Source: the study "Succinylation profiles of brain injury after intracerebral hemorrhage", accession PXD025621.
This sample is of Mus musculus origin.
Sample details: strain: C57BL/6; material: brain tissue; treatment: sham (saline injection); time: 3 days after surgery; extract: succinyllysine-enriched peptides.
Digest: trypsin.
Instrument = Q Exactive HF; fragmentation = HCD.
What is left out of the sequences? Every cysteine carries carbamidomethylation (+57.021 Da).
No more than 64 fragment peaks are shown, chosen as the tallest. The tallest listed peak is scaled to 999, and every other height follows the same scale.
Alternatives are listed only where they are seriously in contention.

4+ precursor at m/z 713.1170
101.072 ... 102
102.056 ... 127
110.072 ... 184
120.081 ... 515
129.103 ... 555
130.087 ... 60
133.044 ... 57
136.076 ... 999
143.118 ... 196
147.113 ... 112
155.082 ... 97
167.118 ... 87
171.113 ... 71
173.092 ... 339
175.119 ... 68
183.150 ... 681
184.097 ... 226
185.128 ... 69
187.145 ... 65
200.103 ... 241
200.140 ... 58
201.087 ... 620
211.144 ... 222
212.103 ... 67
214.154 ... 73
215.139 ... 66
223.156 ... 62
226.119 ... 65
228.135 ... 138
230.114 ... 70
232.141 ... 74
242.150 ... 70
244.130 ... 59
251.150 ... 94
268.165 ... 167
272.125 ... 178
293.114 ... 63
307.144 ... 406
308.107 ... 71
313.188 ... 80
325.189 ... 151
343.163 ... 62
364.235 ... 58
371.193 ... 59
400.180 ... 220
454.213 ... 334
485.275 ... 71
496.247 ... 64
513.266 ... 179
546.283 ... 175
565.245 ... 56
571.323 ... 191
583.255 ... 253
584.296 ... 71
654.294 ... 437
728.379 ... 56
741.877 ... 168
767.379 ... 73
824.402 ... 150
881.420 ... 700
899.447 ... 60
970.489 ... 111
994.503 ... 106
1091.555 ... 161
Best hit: AEAQIAAKNLDK(succ)EYLPIGGLAEFCK 65%; alternatively AEAQIAAK(succ)NLDKEYLPIGGLAEFCK 35%
The fragments leave the site open.
Protein: Aspartate aminotransferase, mitochondrial (Got2, P05202)
Species: Mus musculus
Peak annotations under the best match: 147.113: y(1), 307.144: y(2), 454.213: y(3), 583.255: y(4), 654.294: y(5), 767.379: y(6), 824.402: y(7), 881.420: y(8), 994.503: y(9), 1091.555: y(10), 546.283: y(10) 2+, 201.087: b(2), 272.125: b(3), 400.180: b(4), 513.266: b(5), 741.877: b(13) 2+, 129.103: y(1)-H2O, 130.087: y(1)-NH3, 565.245: y(4)-H2O, 496.247: b(5)-NH3, 173.092: a(2), 244.130: a(3), 485.275: a(5), 143.118: internal IG-CO, 171.113: internal IG, 183.150: internal LP-CO, 185.128: internal IA, 200.103: internal AQ, 200.140: internal AK, 211.144: internal LP, 214.154: internal QI-CO, 228.135: internal NL, 242.150: internal QI, 268.165: internal PIG, 293.114: internal EY, 308.107: internal FC, 313.188: internal AQI, 325.189: internal PIGG, 343.163: internal NLD, 371.193: internal GLAE, 101.072: Q immonium, 102.056: E immonium, 120.081: F immonium, 133.044: C(cam) immonium, 136.076: Y immonium